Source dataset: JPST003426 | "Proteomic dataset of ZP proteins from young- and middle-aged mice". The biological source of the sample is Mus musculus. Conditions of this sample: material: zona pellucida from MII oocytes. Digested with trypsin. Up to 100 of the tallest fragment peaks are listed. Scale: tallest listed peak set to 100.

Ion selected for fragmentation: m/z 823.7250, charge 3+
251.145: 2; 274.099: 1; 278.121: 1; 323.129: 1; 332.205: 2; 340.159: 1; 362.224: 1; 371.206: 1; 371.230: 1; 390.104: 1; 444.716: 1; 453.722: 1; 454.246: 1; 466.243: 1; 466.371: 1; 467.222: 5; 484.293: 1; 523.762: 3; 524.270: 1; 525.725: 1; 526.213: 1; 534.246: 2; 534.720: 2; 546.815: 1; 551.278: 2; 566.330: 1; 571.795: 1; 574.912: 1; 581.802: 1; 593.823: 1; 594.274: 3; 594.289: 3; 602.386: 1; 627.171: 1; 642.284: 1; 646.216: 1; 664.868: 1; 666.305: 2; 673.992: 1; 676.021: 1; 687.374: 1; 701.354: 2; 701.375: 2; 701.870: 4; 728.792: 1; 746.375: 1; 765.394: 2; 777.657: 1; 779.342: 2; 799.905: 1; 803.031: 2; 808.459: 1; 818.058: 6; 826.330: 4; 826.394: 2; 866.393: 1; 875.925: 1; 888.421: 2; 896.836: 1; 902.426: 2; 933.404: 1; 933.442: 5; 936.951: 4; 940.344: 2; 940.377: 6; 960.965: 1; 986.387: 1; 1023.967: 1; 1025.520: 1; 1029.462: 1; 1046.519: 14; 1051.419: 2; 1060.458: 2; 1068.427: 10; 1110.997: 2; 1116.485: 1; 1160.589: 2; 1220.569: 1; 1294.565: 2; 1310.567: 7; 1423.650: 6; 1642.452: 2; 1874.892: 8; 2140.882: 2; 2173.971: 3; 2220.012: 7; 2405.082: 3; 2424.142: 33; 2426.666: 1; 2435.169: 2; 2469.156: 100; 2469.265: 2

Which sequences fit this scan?
1. HLVDEPQNLIK(glut)QNC(cam)DQFEK (prob. 90%)

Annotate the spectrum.
251.15: b2+ | 332.21: b3-H2O+ | 340.16: internal-PQN | 390.10: internal-NC(cam)D | 467.22: b8++ | 523.76: b9++ | 525.73: y8-H2O++ | 526.21: y8-NH3++ | 534.25: y4-NH3+ | 534.72: y8++ | 551.28: y4+ | 571.80: b10-NH3++ | 594.29: b5+ | 666.31: y5+ | 701.38: b11++ | 765.39: b12++ | 818.06: p-NH3+++ | 826.33: y6+ | 902.43: b14++ | 933.44: b8+ | 940.38: y7+ | 1023.97: b16++ | 1046.52: b9+ | 1051.42: y8-NH3+ | 1060.46: y16++ | 1068.43: y8+ | 1310.57: y9+ | 1423.65: y10+ | 2469.16: p+

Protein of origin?
Albumin (ALB, P02769, Bos taurus), residues 402 to 420.

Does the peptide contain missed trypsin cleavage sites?
No missed cleavages.

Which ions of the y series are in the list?
y4, y5, y6, y7, y8, y9, y10 and y16.

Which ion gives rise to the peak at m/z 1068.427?
At m/z 1068.427 the ion is y8+, which denotes the last 8 residues (QNCDQFEK), charge 1+.